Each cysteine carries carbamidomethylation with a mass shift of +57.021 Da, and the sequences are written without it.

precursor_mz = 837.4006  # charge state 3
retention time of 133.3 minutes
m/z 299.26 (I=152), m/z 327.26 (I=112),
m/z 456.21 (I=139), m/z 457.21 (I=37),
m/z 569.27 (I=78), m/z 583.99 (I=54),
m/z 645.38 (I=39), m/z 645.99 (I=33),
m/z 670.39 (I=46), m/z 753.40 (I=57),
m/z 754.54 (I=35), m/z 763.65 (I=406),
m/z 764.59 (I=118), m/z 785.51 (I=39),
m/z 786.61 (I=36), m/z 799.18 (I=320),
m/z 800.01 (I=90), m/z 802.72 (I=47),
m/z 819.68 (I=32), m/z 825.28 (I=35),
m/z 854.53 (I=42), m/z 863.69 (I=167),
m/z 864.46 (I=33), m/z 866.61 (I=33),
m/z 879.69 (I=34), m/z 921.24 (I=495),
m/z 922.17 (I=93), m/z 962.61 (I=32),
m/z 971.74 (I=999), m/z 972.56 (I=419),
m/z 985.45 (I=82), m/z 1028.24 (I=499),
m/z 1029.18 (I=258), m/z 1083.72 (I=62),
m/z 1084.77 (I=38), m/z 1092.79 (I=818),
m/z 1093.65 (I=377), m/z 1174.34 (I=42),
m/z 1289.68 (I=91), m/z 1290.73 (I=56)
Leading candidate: YYEITDEAPYVHYLSLYQSR
How sure: 0.99
Modified residues: none; Theoretical neutral mass: 2509.1802 Da; Precursor mass error: -0.1 ppm; Intensity explained: 72%; Backbone bonds with an ion: 11 of 19; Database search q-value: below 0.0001
Labelled peaks:
| m/z | ion |
|---|---|
| 971.74 | y16²⁺ |
| 1092.79 | y18²⁺ |
| 1028.24 | y17²⁺ |
| 921.24 | y15²⁺ |
| 763.65 | y12²⁺ |
| 799.18 | y13²⁺ |
| 863.69 | y14²⁺ |
| 299.26 | a2 |
| 456.21 | b3 |
| 327.26 | b2 |
| 985.45 | b8 |
| 569.27 | b4 |
| 1083.72 | y18-H2O²⁺ |
| 753.40 | y6 |
| 583.99 | y9²⁺ |
| 670.39 | b5 |
| 1174.34 | y19²⁺ |
| 854.53 | y14-H2O²⁺ |
| 785.51 | b6 |
| 457.21 | b3+i |
| 879.69 | b14²⁺ |
| 866.61 | y7 |
| 962.61 | y16-H2O²⁺ |

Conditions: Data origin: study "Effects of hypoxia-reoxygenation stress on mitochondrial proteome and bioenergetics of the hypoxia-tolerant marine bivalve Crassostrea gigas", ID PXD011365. The biological material was derived from Magallana gigas. Recorded for this sample: material: gill mitochondria; extract: phosphoprotein-enriched mitochondrial proteins. Proteins were digested with trypsin. The spectra were recorded with CID fragmentation. MS2 resolution: low (0.5 m/z tolerance).